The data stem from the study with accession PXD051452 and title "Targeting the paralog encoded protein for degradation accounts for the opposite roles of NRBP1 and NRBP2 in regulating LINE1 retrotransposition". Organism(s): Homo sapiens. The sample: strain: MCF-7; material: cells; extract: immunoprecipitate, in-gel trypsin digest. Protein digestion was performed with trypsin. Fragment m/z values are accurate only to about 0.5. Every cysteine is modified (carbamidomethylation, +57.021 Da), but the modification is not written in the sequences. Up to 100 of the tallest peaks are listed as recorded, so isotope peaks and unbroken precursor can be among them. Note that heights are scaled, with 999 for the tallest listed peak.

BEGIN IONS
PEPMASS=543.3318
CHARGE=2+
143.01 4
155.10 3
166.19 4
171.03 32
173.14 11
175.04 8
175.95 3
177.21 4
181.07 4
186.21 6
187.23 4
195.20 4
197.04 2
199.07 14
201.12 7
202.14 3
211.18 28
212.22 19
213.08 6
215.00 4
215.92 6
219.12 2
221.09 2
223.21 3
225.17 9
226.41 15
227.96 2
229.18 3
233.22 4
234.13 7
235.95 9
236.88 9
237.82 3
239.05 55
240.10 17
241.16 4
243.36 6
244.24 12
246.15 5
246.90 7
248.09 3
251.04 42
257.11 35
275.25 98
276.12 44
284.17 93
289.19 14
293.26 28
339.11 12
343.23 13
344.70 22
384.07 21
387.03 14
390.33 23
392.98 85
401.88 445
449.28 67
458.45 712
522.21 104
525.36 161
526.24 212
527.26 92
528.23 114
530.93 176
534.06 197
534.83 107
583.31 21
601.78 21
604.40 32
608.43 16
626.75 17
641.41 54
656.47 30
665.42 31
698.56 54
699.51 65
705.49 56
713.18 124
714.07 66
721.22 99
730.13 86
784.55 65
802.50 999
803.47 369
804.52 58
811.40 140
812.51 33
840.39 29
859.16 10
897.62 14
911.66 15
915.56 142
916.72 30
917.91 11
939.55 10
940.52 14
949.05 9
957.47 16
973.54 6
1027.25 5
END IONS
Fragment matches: 275.25 (y2+), 390.33 (y3+), 604.40 (y5+), 705.49 (y6+), 802.50 (y7+), 401.88 (y7++), 915.56 (y8+), 458.45 (y8++), 171.03 (b2+), 284.17 (b3+), 583.31 (b6+), 811.40 (b8+), 257.11 (y2-H2O+), 784.55 (y7-H2O+), 392.98 (y7-H2O++), 449.28 (y8-H2O++), 803.47 (y7+ 13C), 812.51 (b8+ 13C), 916.72 (y8+ 13C)
Proposed sequence: GILPTTIDKK - firm
Modifications: none | Error: -0.2 ppm | Bond coverage: 7 of 9 | Protein: Ataxin-7-like protein 1 (ATXN7L1, Q9ULK2) | Measured neutral mass: 1084.649 Da